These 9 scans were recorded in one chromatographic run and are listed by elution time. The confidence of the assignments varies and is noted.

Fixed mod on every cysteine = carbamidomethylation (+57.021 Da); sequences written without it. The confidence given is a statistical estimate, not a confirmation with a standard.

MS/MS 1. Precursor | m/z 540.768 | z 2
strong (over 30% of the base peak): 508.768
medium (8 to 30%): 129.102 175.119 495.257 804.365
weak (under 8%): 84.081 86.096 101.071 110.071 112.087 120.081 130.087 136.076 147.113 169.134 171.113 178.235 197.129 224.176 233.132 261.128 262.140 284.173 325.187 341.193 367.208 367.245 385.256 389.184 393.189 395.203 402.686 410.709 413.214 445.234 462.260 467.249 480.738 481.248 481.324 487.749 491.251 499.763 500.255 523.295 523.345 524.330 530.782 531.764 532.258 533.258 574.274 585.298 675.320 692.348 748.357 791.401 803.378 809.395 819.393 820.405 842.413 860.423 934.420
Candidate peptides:
1) M(+15.99)IQTEMRR 0.80
Neutral mass: 1079.521 Da
Annotation:
immonium L/I: 86.096
immonium Q: 101.071
immonium R-NH3: 112.087
y1: 175.119
b2-CH4SO: 197.129
a2: 233.132
b2: 261.128
b3-CH4SO: 325.187
b3: 389.184
y6++: 410.709
y3-NH3: 445.234
y3: 462.260
y7++: 467.249
precursor-CH4SO++: 508.768
precursor-H2O++: 531.764
precursor-NH3++: 532.258
y4-NH3: 574.274
y5-NH3: 675.320
y5: 692.348
y6-NH3: 803.378
y6: 820.405
b7-CH4SO: 842.413

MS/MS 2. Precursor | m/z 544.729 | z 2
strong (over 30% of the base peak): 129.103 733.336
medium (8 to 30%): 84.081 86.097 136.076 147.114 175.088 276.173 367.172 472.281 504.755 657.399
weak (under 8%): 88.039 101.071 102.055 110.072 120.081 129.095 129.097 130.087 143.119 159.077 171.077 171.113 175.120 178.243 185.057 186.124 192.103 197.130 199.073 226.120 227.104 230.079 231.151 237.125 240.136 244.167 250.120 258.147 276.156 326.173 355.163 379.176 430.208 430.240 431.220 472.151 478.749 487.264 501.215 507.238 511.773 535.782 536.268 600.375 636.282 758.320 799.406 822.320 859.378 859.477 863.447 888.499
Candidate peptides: no peptide assigned
Neutral mass: 1087.443 Da

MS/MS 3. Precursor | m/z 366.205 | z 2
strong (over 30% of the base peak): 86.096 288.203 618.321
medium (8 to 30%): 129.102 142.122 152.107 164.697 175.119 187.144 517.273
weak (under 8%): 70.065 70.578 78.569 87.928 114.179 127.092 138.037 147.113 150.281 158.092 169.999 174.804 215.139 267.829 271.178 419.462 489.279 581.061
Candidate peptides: no reliable match
Neutral mass: 730.395 Da

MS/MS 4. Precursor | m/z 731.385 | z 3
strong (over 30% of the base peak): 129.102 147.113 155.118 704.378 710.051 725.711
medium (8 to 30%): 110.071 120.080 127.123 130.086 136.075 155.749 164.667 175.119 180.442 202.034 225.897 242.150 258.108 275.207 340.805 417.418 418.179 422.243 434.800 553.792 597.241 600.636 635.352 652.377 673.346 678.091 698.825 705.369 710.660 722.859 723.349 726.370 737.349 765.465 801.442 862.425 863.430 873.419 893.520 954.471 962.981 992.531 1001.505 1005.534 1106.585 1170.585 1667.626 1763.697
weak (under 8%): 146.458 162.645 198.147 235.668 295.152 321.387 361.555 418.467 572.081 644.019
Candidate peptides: unknown
Neutral mass: 2191.133 Da

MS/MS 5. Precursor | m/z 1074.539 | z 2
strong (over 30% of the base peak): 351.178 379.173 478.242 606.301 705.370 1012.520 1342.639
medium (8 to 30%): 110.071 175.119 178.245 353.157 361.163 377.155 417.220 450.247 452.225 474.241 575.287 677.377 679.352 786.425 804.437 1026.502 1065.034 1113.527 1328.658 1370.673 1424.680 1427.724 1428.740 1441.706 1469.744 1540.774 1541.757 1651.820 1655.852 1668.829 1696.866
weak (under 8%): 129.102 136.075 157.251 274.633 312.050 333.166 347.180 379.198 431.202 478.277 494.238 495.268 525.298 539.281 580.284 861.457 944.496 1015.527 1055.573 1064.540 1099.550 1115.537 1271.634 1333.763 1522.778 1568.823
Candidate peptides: unknown
Neutral mass: 2147.063 Da

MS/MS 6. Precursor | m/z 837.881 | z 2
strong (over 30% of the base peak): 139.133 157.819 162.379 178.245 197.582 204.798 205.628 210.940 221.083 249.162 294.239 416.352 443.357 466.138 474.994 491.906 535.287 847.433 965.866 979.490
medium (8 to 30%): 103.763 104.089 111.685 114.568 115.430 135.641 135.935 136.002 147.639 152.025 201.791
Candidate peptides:
1) SYFEWDGNM(+15.99)QIIR 0.55
Neutral mass: 1673.747 Da
Annotation:
y7: 847.433

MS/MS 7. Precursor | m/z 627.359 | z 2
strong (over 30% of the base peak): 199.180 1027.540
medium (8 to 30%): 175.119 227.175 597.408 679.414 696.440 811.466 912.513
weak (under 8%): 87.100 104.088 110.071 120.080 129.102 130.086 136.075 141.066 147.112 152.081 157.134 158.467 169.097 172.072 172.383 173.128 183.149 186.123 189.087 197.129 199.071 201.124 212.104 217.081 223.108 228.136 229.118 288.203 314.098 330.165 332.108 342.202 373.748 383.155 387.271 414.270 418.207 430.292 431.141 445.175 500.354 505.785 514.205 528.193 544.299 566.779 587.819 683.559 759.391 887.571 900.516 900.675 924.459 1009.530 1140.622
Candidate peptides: not identified
Neutral mass: 1252.703 Da

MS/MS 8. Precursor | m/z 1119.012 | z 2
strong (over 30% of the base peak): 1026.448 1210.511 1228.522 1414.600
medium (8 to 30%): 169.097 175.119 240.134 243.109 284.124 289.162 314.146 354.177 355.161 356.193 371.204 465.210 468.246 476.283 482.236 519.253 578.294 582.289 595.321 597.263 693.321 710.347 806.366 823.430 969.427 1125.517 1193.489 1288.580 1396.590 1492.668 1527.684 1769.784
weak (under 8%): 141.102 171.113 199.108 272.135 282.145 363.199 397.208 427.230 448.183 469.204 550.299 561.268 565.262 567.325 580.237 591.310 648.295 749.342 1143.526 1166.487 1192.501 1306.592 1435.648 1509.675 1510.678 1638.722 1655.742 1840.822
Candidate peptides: no peptide assigned
Neutral mass: 2236.009 Da

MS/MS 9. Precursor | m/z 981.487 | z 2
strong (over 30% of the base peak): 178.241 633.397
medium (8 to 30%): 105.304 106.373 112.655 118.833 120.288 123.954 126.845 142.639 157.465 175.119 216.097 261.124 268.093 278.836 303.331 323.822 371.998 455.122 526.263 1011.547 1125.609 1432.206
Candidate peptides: not identified
Neutral mass: 1960.959 Da

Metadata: Organism: Prevotella intermedia ATCC 25611 = DSM 20706. Experimental condition: strain: ATCC 25611; medium: brain-heart infusion and tryptic soy broth with hemin, vitamin K and cysteine; time: 24 h growth. Protease: trypsin. The experiment used Orbitrap Fusion Lumos as its mass spectrometer.